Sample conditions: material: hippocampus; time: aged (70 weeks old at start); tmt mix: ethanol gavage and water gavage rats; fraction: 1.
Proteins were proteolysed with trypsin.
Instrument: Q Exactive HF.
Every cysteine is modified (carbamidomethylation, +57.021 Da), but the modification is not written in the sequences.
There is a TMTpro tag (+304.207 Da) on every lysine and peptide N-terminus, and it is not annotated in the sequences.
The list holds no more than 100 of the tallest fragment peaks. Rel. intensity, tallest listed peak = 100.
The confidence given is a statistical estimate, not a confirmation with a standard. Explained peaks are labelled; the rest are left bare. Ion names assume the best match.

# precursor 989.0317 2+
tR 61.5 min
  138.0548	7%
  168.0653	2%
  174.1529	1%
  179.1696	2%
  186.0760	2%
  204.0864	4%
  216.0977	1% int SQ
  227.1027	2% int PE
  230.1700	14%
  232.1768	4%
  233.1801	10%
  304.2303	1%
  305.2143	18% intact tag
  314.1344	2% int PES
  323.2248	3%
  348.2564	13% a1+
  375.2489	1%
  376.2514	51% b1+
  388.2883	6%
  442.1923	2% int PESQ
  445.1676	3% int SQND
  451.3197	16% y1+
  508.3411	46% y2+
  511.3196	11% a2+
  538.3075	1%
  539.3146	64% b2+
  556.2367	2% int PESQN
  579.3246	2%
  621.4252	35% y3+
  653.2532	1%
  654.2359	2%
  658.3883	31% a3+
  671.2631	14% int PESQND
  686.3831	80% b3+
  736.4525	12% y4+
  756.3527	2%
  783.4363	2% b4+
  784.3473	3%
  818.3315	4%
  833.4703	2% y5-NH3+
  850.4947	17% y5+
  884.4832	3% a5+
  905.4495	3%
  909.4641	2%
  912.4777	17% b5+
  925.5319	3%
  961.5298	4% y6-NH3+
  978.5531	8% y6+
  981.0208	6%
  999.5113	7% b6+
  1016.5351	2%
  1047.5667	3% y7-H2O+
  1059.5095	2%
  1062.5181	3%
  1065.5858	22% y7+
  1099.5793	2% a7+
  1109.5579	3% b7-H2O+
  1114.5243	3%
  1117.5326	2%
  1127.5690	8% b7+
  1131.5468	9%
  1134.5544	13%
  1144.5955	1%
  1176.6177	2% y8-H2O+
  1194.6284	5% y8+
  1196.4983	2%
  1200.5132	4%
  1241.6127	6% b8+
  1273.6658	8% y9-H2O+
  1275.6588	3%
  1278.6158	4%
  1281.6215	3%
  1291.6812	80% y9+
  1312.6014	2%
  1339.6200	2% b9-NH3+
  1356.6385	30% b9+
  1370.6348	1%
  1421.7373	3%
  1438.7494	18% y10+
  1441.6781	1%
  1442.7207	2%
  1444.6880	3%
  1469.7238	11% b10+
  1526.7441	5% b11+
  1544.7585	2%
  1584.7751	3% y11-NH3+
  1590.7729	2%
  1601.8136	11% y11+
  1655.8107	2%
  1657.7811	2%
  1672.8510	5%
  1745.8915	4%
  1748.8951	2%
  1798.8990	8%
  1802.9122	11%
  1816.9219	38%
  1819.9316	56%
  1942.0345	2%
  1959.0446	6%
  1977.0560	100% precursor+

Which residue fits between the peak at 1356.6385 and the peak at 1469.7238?
Observed difference: 113.0853. Matching residue: leucine or isoleucine (L/I). Residue mass: 113.0841.

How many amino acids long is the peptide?
Its length is 12 residues.

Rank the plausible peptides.
AYFPESQNDIGK (very strong, 99%)